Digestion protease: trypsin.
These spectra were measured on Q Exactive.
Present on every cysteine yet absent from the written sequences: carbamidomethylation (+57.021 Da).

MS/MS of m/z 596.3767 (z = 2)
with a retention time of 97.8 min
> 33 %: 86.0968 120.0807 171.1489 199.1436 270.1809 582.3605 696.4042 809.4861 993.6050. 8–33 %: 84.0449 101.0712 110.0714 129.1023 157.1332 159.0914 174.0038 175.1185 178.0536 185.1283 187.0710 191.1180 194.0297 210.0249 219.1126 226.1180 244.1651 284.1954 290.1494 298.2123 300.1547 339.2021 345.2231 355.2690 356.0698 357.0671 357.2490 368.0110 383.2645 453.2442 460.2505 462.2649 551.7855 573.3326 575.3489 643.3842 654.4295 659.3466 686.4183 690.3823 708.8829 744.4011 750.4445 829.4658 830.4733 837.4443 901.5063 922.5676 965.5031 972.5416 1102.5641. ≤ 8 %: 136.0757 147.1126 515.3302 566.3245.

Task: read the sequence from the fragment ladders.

In neutral form, the 2+ precursor at m/z 596.3767 has a mass of 1190.739 Da.

y ions: C-terminus first, starting mass water plus a proton (19.018):
y1 147.1126: +128.0948 = K
y2 244.1651: +97.0525 = P
y3 357.2490: +113.0839 = L/I
y(n) 582.3605: +225.1115 = a gap that could be P + Q
y(n) 696.4042: +114.0437 = N
y(n) 809.4861: +113.0819 = L/I
y(n) 922.5676: +113.0815 = L/I
y(n) 993.6050: +71.0374 = A
From the last y ion up to MH+: 198.14 = a gap consistent with V + V

b series (read from the N-terminus; start 1.007, a proton):
b2 199.1436: +198.1363 = a gap consistent with V + V
b3 270.1809: +71.0373 = A
b4 383.2645: +113.0836 = L/I

These steps get as far as [198.1363 Da]ALLN[225.1115 Da]LPK, leaving the gaps open. L stands for leucine or isoleucine, which have the same mass.

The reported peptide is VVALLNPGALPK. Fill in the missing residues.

198.1363 = VV (calculated 198.137)
225.1115 = PGA (calculated 225.111)
Total: 1190.739 Da calculated, 1190.739 Da from the precursor.

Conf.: confident, 99%
Explained peaks:
* 86.0968 = imm L/I
* 129.1023 = y1-18
* 147.1126 = y1
* 157.1332 = internal-AL-28
* 171.1489 = a2
* 185.1283 = internal-AL
* 199.1436 = b2
* 226.1180 = internal-PGA
* 244.1651 = y2
* 270.1809 = b3
* 284.1954 = internal-VAL
* 298.2123 = internal-ALL
* 339.2021 = internal-PGAL
* 355.2690 = a4
* 357.2490 = y3
* 383.2645 = b4
* 582.3605 = y6
* 696.4042 = y7
* 809.4861 = y8
* 922.5676 = y9
* 993.6050 = y10
Likely also present: ADLAVSKHQFDIVSTR (3+), giving y1 175.1185, b2 187.0710, b3 300.1547, y4 462.2649, y5 575.3489, y7 837.4443, y8 965.5031, y9 1102.5641